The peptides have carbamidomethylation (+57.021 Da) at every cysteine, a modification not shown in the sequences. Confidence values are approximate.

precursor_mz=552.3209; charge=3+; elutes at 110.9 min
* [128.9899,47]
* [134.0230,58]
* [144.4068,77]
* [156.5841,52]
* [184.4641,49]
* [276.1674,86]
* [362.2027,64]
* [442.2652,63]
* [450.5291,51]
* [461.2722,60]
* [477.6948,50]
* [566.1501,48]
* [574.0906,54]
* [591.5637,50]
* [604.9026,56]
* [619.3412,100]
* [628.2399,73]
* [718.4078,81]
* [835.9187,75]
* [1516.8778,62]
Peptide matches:
1. TGPGLRELIVSAVGASK [0.90]
Explained intensity: 24%; Backbone bonds with an ion: 4 of 16; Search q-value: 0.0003; Protein's organism: Sparus aurata
Labelled peaks: [(362.20, "y4+"), (461.27, "y5+"), (619.34, "y7+"), (718.41, "y8+")]

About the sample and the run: Sample: Sparus aurata. Conditions of this sample: material: liver; trial: net handling; time: 45 days. Proteins were subjected to digestion with trypsin. The instrument in this experiment was Q Exactive.